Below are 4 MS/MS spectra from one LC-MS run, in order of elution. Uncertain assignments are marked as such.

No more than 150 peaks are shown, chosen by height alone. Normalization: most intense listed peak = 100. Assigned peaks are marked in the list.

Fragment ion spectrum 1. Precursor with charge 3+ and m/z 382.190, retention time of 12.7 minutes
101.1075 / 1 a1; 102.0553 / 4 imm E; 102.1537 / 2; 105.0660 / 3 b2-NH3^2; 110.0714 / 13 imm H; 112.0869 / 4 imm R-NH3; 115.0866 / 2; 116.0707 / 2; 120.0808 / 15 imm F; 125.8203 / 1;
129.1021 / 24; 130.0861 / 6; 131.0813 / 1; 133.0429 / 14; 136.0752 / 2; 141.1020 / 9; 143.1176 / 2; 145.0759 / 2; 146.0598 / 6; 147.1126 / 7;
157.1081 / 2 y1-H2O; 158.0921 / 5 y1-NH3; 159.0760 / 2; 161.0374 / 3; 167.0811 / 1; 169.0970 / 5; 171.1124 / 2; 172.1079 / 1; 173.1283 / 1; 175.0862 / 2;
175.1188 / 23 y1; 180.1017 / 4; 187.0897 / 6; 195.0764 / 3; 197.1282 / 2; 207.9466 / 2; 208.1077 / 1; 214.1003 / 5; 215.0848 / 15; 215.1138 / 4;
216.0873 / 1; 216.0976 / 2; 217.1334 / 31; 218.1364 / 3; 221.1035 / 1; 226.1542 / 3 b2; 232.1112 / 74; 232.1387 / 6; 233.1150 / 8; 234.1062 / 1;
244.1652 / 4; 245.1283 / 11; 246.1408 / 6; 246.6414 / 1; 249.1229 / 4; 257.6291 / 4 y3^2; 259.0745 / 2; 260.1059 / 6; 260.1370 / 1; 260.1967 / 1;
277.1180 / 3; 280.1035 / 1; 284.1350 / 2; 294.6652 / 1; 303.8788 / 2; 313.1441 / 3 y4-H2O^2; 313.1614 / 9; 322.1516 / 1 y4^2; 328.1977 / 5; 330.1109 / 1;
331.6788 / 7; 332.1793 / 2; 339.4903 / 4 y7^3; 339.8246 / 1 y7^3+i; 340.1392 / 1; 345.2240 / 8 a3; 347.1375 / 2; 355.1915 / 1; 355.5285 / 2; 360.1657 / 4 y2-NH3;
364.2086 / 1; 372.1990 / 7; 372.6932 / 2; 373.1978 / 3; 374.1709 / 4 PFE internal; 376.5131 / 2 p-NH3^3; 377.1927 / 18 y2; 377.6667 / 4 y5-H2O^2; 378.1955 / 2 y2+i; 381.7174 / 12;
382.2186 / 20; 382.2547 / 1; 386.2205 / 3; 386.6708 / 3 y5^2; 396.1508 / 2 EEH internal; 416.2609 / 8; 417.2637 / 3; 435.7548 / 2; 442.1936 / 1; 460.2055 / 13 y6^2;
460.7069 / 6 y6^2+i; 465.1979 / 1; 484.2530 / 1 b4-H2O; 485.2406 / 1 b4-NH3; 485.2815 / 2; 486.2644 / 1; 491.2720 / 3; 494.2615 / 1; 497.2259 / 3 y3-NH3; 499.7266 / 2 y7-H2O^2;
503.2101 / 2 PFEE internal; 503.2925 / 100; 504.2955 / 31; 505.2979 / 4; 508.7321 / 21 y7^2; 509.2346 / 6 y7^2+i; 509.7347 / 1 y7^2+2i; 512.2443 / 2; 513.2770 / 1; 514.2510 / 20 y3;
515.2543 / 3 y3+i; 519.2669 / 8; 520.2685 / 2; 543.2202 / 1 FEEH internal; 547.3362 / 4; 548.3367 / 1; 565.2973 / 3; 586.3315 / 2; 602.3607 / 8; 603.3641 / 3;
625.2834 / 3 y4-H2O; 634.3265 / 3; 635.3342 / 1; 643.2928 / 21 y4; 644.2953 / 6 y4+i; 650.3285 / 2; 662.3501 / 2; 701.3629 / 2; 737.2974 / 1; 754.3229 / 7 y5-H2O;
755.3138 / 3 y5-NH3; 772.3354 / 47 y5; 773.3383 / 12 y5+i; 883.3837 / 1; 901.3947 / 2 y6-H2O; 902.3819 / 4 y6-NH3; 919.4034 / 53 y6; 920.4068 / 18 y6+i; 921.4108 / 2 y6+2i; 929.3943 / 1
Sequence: KPFEEHW(ox)R
Probability correct: 75%

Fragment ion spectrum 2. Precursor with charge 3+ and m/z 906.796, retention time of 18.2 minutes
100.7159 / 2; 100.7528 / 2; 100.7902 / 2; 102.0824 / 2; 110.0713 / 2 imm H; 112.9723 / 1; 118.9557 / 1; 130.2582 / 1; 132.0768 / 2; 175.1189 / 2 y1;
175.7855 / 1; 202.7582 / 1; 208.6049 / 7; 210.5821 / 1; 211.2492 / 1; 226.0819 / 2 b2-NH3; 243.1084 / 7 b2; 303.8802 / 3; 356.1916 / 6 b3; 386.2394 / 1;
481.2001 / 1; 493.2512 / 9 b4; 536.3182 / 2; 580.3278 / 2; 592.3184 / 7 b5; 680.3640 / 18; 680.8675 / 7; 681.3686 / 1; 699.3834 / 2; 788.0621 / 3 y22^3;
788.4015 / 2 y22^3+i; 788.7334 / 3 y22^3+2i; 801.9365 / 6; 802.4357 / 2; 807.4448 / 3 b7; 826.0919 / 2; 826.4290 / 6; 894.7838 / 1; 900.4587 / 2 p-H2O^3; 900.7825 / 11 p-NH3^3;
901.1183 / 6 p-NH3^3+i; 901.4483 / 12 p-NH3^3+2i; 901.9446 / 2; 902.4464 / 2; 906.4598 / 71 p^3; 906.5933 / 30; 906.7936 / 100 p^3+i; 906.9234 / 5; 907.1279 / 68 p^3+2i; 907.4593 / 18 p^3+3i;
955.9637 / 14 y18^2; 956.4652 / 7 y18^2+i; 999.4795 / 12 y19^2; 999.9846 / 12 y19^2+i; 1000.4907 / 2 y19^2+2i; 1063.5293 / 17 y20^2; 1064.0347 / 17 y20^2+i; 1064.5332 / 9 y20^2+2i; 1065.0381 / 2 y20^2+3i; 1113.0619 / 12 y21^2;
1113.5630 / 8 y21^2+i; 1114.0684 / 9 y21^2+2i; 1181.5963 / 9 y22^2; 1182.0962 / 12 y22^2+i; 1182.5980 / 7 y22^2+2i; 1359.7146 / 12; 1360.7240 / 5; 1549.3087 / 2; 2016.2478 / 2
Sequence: NQIHVKSPPREGSQGELTPANSQSR via the M+1 peak
Probability correct: 90%
Modifications: none | Elemental formula: C112H185N39O40

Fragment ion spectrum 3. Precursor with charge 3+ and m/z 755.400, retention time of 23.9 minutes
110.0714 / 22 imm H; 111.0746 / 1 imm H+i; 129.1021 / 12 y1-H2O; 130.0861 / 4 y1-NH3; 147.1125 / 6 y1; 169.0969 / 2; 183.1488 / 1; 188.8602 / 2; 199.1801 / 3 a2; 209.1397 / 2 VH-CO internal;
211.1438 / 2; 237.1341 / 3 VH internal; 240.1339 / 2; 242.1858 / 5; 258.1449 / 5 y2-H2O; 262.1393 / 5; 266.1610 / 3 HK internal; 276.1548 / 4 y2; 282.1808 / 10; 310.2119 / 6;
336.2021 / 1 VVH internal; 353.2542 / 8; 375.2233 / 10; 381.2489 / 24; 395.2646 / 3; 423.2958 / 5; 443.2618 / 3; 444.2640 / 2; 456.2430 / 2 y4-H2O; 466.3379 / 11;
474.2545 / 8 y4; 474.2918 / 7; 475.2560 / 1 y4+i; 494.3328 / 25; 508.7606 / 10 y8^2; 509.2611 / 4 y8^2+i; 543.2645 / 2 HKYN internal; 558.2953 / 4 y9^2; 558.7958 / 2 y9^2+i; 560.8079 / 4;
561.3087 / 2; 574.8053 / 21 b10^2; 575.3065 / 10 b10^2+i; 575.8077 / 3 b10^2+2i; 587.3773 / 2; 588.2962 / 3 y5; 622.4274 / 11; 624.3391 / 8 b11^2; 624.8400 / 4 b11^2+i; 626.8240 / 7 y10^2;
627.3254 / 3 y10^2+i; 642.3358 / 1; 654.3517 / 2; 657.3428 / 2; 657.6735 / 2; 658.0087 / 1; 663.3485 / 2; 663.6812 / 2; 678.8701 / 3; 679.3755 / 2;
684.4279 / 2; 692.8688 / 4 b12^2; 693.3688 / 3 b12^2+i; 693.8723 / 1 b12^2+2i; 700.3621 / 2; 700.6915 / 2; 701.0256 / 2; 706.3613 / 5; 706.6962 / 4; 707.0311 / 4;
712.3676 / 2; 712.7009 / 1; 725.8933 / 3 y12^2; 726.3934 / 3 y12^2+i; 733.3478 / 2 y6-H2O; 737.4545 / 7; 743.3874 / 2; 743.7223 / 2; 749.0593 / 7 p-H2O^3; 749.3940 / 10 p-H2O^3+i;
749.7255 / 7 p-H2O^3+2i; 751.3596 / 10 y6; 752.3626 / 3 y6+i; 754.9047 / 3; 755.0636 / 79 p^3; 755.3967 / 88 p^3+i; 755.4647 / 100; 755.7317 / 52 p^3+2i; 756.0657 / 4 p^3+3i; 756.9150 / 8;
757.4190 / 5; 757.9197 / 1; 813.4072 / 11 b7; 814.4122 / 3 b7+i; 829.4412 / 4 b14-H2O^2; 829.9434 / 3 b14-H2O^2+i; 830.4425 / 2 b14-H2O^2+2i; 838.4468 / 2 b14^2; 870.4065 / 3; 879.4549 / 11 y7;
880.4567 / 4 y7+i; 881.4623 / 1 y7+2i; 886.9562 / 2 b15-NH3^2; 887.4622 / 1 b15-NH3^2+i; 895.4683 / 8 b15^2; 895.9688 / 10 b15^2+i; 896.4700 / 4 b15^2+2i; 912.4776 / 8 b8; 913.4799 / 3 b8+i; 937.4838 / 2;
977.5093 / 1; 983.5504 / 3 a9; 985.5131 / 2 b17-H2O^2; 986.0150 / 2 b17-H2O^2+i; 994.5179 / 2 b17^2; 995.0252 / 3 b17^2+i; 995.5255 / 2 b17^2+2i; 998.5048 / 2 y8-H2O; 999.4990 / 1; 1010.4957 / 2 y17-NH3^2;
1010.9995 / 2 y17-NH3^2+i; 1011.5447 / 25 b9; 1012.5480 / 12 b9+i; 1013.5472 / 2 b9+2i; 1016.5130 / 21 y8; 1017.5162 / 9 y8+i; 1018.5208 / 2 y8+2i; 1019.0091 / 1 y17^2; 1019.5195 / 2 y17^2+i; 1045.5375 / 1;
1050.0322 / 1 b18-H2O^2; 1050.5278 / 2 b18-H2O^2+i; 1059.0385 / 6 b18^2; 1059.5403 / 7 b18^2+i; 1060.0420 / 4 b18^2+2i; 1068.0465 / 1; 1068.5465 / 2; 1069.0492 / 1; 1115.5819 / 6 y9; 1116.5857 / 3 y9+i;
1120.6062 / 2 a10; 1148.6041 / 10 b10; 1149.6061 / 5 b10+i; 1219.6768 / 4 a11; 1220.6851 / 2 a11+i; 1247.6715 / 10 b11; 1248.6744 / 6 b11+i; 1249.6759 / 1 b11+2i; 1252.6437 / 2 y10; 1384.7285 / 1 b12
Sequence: LLGEREDVVHVHKYNPTEK via the M+1 peak
Probability correct: 99%
Modifications: none | Elemental formula: C100H159N29O31

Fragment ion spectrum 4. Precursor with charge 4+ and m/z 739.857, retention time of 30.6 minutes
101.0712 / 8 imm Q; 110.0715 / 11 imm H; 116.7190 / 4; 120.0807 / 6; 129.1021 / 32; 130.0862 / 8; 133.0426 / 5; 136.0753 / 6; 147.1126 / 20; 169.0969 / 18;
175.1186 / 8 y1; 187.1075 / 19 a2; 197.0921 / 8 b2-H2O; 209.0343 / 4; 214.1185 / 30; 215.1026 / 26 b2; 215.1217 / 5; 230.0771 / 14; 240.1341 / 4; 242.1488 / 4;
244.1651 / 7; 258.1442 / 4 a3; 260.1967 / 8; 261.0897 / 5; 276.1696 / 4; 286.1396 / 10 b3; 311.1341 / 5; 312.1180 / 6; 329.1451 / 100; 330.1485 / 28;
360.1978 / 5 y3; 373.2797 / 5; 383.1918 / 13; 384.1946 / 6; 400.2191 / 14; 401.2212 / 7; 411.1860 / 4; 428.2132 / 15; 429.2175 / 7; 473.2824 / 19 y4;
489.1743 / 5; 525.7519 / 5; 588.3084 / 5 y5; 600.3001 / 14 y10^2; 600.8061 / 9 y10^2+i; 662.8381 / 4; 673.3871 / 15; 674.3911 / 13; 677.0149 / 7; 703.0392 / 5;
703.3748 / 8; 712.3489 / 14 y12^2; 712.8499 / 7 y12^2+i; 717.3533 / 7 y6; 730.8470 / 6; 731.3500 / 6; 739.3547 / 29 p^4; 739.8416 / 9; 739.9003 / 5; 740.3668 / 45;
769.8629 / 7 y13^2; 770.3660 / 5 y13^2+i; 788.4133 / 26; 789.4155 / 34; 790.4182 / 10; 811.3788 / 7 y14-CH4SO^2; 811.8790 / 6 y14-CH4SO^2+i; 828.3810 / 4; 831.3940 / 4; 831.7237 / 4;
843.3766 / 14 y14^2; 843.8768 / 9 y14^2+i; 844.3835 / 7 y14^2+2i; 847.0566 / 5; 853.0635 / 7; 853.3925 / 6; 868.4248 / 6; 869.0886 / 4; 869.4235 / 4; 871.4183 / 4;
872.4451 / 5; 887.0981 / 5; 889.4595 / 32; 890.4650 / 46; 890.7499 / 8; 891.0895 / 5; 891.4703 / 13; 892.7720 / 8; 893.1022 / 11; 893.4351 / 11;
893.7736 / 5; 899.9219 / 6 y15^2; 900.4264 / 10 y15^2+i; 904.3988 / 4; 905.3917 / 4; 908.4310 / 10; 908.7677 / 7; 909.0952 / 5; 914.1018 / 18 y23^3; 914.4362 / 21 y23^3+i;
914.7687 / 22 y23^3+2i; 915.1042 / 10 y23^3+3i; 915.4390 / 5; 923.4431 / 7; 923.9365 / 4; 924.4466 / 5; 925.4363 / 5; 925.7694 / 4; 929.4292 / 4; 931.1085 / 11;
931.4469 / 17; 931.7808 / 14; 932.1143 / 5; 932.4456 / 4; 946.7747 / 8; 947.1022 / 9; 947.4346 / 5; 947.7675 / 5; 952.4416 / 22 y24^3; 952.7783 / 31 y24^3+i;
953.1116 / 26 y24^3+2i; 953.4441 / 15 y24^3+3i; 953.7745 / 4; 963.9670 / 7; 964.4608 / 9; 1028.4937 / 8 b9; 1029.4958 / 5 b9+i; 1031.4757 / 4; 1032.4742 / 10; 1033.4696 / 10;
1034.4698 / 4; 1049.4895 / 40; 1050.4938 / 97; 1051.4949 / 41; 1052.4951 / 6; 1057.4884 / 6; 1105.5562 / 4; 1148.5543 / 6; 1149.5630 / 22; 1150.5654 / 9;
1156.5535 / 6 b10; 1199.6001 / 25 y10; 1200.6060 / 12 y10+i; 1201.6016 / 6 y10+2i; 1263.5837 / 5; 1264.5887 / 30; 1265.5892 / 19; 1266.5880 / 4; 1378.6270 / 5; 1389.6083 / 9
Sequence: VDALERESQQLM(ox)DSHPEQKEDIGQR via the M+2 peak
Probability correct: 99%
Modifications: oxidation on M12 | Elemental formula: C120H196N38O47S

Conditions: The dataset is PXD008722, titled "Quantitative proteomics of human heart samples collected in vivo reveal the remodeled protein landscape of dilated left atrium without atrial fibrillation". Organism(s): Homo sapiens. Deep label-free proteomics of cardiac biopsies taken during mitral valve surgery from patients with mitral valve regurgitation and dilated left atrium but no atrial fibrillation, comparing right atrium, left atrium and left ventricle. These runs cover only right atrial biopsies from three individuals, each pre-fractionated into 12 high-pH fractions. The sample: material: right atrium biopsy; clinical group: mitral valve regurgitation; fraction: 2. Proteins were proteolysed with trypsin. Spectra were acquired by HCD fragmentation; the instrument was Q Exactive.